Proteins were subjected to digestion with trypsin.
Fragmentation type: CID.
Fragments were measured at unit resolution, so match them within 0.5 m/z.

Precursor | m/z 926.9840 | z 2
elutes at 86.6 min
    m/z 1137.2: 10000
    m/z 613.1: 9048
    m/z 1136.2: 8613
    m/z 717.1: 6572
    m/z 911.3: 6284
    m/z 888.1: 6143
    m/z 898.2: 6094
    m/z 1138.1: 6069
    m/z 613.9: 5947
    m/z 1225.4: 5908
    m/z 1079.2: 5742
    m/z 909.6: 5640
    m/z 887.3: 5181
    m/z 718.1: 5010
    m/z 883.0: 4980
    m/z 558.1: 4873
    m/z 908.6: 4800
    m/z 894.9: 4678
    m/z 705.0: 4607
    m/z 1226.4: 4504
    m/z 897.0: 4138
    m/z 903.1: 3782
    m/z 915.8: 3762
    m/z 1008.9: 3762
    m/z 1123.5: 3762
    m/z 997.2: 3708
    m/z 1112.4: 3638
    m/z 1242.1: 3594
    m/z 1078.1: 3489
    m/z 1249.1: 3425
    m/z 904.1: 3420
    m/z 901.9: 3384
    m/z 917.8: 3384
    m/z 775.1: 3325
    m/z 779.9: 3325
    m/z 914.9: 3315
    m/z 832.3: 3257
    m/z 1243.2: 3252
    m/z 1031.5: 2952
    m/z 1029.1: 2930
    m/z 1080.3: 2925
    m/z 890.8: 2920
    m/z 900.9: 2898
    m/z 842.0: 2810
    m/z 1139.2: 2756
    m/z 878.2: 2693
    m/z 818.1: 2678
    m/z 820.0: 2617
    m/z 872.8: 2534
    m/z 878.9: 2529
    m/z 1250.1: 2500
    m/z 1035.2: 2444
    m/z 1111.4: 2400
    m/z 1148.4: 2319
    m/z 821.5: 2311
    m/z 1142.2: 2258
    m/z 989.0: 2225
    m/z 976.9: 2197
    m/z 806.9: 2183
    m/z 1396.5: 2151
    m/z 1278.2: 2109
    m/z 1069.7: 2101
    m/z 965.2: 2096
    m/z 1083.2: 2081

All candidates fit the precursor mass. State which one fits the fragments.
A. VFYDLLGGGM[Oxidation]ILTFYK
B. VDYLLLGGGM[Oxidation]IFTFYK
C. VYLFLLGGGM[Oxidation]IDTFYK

The answer is B, VDYLLLGGGM[Oxidation]IFTFYK.

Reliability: almost certain, 99%
Fragment assignments: {"y10": 1136.2, "b6": 717.1, "b9": 888.1, "y9": 1079.2, "y4": 558.1, "y5": 705.0, "y11": 1249.1, "prec-H2O++": 917.8, "y9 13C": 1080.3, "y6": 818.1, "y14++": 820.0, "y11 13C": 1250.1, "b10": 1035.2, "b11": 1148.4, "b13": 1396.5, "y7": 965.2}